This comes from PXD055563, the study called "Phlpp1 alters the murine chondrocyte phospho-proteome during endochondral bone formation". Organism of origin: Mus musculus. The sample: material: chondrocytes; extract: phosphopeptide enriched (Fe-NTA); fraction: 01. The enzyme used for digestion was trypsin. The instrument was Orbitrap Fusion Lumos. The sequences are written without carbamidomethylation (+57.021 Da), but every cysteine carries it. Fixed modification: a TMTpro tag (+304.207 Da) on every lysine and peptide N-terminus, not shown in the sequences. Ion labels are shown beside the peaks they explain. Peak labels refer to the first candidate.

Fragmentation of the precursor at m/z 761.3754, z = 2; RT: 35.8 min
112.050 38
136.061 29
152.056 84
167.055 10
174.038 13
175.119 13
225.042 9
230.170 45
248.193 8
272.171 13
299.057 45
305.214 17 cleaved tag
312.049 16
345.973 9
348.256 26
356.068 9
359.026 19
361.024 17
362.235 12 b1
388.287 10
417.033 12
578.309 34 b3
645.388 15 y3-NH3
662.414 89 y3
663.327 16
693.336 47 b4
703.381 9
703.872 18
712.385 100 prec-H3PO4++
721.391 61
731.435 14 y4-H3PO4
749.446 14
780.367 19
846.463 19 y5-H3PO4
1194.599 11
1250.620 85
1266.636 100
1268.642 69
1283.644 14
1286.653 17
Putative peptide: GTDDS[Phospho]PKN, 0.99
Chemical formula: C48[13C]14H103N12[15N]4O25P
Monoisotopic mass: 1520.7369 Da
Mass error: -0.4 ppm
Intensity explained: 29%
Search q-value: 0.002
Precursor neutral mass: 1520.736 Da
Residues whose order the peaks leave open: T2-D3, P6-N8